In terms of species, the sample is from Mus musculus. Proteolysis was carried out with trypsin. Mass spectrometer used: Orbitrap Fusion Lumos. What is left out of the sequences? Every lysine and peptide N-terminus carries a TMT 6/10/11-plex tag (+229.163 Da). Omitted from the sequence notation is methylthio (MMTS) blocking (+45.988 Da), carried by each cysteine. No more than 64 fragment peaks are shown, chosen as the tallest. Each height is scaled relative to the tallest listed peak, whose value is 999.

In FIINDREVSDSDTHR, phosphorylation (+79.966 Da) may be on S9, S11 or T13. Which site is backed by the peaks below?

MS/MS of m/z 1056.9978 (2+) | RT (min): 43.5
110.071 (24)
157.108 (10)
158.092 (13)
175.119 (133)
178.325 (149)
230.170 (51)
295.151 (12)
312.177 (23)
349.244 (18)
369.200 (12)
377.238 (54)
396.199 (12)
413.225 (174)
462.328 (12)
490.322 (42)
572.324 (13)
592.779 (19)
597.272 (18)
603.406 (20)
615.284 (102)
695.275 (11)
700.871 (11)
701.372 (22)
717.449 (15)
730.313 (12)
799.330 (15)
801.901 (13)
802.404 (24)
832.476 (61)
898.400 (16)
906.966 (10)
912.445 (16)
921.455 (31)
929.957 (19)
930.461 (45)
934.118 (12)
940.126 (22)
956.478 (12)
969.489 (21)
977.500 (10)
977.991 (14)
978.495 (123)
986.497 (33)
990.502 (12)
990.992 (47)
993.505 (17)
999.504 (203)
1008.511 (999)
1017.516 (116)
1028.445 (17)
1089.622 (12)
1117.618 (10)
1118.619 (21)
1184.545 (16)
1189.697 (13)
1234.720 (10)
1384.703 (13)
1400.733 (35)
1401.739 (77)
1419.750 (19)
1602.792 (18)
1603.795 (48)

The peptide is FIINDREVS[+79.9663]DSDTHR; the site is S9. It is S9, and not S11, that fits y5 at 615.284 and y6 at 730.313. S9 accounts for y3 at 413.225, y5 at 615.284 and y6 at 730.313, which T13 cannot do.

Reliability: 0.99
Peak labels: 110.071 is immonium H | 157.108 is y1-H2O | 158.092 is y1-NH3 | 175.119 is y1 | 230.170 is whole tag | 295.151 is y2-NH3 | 312.177 is y2 | 349.244 is a1 | 377.238 is b1 | 396.199 is y3-NH3 | 413.225 is y3 | 462.328 is a2 | 490.322 is b2 | 597.272 is y5-H2O | 603.406 is b3 | 615.284 is y5 | 700.871 is b10-H3PO4²⁺ | 717.449 is b4 | 730.313 is y6 | 799.330 is y7-H3PO4 | 801.901 is b12-H3PO4²⁺ | 802.404 is b12-H3PO4²⁺ iso1 | 832.476 is b5 | 898.400 is y8-H3PO4 | 1089.622 is a7 | 1117.618 is b7 | 1400.733 is b10-H3PO4 | 1602.792 is b12-H3PO4